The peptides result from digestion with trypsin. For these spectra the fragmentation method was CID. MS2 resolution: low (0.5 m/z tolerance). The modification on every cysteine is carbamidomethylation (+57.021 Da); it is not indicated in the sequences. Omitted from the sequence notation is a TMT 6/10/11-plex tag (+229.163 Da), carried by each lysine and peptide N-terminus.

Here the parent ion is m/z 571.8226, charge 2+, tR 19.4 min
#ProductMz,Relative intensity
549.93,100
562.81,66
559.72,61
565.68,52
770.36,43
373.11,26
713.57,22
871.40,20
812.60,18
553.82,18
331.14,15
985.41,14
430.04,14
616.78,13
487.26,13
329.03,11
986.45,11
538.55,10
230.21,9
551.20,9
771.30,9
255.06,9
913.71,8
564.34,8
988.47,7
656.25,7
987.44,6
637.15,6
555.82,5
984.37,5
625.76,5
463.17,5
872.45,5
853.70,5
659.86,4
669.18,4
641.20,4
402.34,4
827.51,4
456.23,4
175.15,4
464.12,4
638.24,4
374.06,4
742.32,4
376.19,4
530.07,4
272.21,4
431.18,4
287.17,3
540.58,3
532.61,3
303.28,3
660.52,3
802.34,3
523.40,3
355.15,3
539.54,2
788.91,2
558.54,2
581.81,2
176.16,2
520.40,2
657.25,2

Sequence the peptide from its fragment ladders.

Taking the precursor at m/z 571.8226 with its charge of 2+, we get a neutral mass of 1141.631 Da.

Here is the y series, read from the C-terminus and starting from water plus a proton (19.018):
y1 175.15: +156.13 = R
y2 272.21: +97.06 = P
y3 373.11: +100.90 = T
y? 656.25: +283.14 = a gap, perhaps P + W
y? 713.57: +57.32 = G
y? 812.60: +99.03 = V
The gap from the last y ion to the whole peptide (MH+) is 330.04, which corresponds to T with the terminal +229.16

Reading the b ions from the N-terminus, with a proton (1.007) as the start:
b1 331.14: +330.13 = T with the terminal +229.16
b2 430.04: +98.90 = V
b3 487.26: +57.22 = G
b5 641.20: +153.94 = a gap, perhaps G + P
b6 770.36: +129.16 = E
b7 871.40: +101.04 = T
Difference between MH+ less water and the last b ion: 253.23 = a gap, perhaps P + R

Together the steps give TVG<gap 153.94>ETPR, with each open stretch written as its mass.

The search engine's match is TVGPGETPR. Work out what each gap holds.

153.94 = PG (calculated 154.074)
The peptide's calculated mass is 1141.629 Da.

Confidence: 0.99
Fragment matches:
175.15  y_1
272.21  y_2
373.11  y_3
656.25  y_6
329.03  y_6^2+
713.57  y_7
812.60  y_8
331.14  b_1
430.04  b_2
487.26  b_3
641.20  b_5
770.36  b_6
871.40  b_7
255.06  y_2-NH3
355.15  y_3-H2O
303.28  a_1
402.34  a_2
562.81  parent-H2O^2+
374.06  y_3 iso1
431.18  b_2 iso1
657.25  y_6 iso1
771.30  b_6 iso1
872.45  b_7 iso1